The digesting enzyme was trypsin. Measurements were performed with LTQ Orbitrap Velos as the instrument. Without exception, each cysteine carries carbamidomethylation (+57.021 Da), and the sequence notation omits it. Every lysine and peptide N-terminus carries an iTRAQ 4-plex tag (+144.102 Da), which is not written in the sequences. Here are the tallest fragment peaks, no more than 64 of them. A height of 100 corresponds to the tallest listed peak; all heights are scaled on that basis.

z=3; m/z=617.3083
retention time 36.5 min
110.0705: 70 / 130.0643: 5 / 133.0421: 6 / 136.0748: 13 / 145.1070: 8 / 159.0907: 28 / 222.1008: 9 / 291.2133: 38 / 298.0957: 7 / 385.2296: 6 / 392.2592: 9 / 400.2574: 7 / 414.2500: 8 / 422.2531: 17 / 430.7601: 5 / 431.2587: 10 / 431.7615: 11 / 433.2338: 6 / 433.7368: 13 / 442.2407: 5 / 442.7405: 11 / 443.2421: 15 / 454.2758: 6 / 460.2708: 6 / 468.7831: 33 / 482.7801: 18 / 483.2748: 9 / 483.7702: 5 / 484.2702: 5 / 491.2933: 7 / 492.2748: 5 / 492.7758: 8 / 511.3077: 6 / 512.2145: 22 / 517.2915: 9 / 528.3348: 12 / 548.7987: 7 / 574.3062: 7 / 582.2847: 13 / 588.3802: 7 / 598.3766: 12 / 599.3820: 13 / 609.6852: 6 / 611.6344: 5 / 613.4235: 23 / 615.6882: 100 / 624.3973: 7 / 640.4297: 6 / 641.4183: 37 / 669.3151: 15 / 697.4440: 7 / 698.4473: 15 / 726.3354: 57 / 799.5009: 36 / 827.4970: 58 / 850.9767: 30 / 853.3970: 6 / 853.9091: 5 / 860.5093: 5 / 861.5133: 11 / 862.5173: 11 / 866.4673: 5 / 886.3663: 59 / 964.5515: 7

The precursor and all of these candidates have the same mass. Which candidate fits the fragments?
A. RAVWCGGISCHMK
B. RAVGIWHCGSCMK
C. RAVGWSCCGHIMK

Option B. Matched b and y ions: 2 for A, 13 for B and 3 for C.

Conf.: 99%
Peak assignments:
m/z 110.0705: immonium H
m/z 133.0421: immonium C(cam)
m/z 145.1070: tag ion
m/z 159.0907: immonium W
m/z 291.2133: y1
m/z 298.0957: internal HC
m/z 414.2500: b6^2
m/z 422.2531: y2
m/z 482.7801: b7^2
m/z 483.2748: b7^2+i
m/z 483.7702: b7^2+2i
m/z 484.2702: b7^2+3i
m/z 511.3077: b4-NH3
m/z 512.2145: y7^2
m/z 528.3348: b4
m/z 582.2847: y3
m/z 611.6344: parent-NH3^3
m/z 613.4235: a5
m/z 624.3973: b5-NH3
m/z 641.4183: b5
m/z 669.3151: y4
m/z 726.3354: y5
m/z 799.5009: a6
m/z 827.4970: b6
m/z 886.3663: y6
m/z 964.5515: b7